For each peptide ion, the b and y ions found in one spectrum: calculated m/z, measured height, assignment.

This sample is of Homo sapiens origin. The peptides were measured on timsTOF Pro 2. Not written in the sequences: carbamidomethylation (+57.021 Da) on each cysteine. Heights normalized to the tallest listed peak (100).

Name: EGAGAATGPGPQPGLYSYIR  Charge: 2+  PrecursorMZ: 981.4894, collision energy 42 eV
288.203 71 y2
315.130 36 b4
386.167 100 b5
451.266 56 y3
457.204 78 b6
538.298 54 y4
558.252 37 b7
615.273 37 b8
701.362 39 y5
769.348 64 b10
968.520 41 y8
1096.579 36 y9
1193.631 76 y10
1347.706 20 y12
1424.680 36 b16

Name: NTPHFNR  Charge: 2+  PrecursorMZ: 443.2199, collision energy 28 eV
216.098 5 b2
289.162 12 y2
313.151 5 b3
436.230 40 y3
450.210 1 b4
573.289 46 y4
670.342 100 y5
711.321 4 b6
771.390 5 y6

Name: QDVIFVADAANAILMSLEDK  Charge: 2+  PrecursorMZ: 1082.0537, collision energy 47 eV
343.161 45 b3
456.245 35 b4
504.266 95 y4
591.298 17 y5
603.314 48 b5
702.382 22 b6
722.339 15 y6
773.419 17 b7
835.423 15 y7
888.446 37 b8
959.483 100 b9
1019.544 17 y9
1204.624 69 y11
1215.600 35 b12

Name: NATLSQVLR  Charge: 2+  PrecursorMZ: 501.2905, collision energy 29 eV
287.135 14 b3
288.203 16 y2
387.271 6 y3
515.330 37 y4
602.362 100 y5
715.446 73 y6
816.494 83 y7
887.531 26 y8

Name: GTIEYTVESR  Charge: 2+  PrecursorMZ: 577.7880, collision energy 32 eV
262.151 32 y2
272.160 19 b3
391.194 30 y3
401.203 21 b4
490.262 26 y4
564.266 10 b5
591.310 66 y5
754.373 100 y6
883.416 44 y7
980.457 7 b9
996.500 12 y8

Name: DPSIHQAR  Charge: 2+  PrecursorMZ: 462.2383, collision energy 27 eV
213.087 7 b2
246.156 19 y2
300.119 18 b3
374.215 29 y3
413.203 13 b4
511.274 100 y4
550.262 6 b5
624.358 32 y5
711.390 48 y6
749.358 11 b7
808.442 5 y7

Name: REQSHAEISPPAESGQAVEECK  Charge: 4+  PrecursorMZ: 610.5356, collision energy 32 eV
414.210 43 b3
419.694 73 b7²⁺
436.186 52 y3
476.236 40 b8²⁺
519.752 100 b9²⁺
565.229 31 y4
568.278 47 b10²⁺
616.805 57 b11²⁺
652.323 26 b12²⁺
664.297 52 y5
701.319 11 y13²⁺
709.338 36 b6
716.844 12 b13²⁺
735.334 42 y6
760.360 46 b14²⁺
838.380 55 b7
863.393 10 y7
920.414 12 y8
951.464 10 b8

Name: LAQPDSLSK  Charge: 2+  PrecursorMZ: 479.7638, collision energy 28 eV
234.145 6 y2
434.261 5 y4
525.267 12 b5
549.288 15 y5
646.341 100 y6
774.399 26 y7
845.436 11 y8